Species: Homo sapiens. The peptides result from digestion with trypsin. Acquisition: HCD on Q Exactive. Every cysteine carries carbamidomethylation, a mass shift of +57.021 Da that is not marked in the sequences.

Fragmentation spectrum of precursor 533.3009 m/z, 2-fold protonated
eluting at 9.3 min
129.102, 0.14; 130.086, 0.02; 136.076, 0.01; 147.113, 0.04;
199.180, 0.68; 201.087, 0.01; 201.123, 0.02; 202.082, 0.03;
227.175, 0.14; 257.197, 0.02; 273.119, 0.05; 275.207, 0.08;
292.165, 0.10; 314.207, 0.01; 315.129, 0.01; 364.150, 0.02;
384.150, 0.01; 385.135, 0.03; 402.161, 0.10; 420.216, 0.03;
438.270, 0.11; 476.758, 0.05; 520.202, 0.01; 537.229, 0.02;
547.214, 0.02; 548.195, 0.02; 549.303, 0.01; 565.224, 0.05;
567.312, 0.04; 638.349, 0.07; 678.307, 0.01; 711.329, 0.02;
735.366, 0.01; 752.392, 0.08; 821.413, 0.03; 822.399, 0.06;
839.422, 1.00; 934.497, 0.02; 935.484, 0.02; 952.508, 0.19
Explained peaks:
y1+ +K 147.113
y2+ +K 275.207
y3+ +Y 438.270
y4+ +E 567.312
y5+ +A 638.349
y6+ +N 752.392
y7+ +S 839.422
y7++ 420.216
y8+ +I 952.508
y8++ 476.758
b2+ +II 227.175
b3+ +S 314.207
y1-H2O+ 129.102
y1-NH3+ 130.086
y2-H2O+ 257.197
y4-H2O+ 549.303
y6-NH3+ 735.366
y7-H2O+ 821.413
y7-NH3+ 822.399
y8-H2O+ 934.497
y8-NH3+ 935.484
a2+ 199.180
int(AE) 201.087
int(IS) 201.123
int(SN) 202.082
int(SNA) 273.119
int(YK) 292.165
int(NAE) 315.129
int(AEY) 364.150
int(SNAE) 402.161
Imm-Y 136.076
Matches:
- IISNAEYKK 0.99
Calculated monoisotopic mass: 1064.5866 Da
Precursor error: +0.6 ppm
Matched intensity: 94%
Bonds covered: 8 of 8
From protein: Nebulette (NEBL, O76041)
Neutral mass: 1064.587 Da